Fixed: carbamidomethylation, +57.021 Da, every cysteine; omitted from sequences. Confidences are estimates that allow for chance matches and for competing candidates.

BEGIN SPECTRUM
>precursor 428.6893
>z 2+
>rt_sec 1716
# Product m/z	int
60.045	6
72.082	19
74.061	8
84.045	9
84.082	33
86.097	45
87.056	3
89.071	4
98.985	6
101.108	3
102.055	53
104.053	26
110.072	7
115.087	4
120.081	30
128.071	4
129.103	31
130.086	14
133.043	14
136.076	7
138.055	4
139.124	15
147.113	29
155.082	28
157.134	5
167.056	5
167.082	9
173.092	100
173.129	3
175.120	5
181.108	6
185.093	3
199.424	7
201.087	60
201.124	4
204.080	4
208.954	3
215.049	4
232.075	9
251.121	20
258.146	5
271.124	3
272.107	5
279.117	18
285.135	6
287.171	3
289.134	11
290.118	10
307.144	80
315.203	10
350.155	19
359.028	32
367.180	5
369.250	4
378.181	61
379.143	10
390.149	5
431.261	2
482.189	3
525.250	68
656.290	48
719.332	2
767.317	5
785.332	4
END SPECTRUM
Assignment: AEMFACK (0.99)
Mods: only the fixed ones; Error: +2.5 ppm; Intensity explained: 72%; Protein match: Galactokinase (galK, A0A0B7GUW5); Protein positions: 390-396
What each peak is: 173.092 a2; 307.144 y2; 525.250 y4; 378.181 y3; 201.087 b2; 102.055 imm E; 656.290 y5; 84.082 imm K-NH3; 129.103 y1-H2O; 120.081 imm F; 147.113 y1; 104.053 imm M; 251.121 internal MF-CO; 350.155 internal MFA; 279.117 internal MF; 133.043 imm C(cam); 130.086 y1-NH3; 289.134 y2-H2O; 379.143 internal FAC; 290.118 y2-NH3; 232.075 internal AC; 84.045 imm E-H2O; 767.317 y6-H2O; 204.080 internal AC-CO; 785.332 y6; 101.108 imm K

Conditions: Sample details: organism: Treponema phagedenis; material: cell pellet. Cleavage enzyme: trypsin. Note that the instrument was Q Exactive.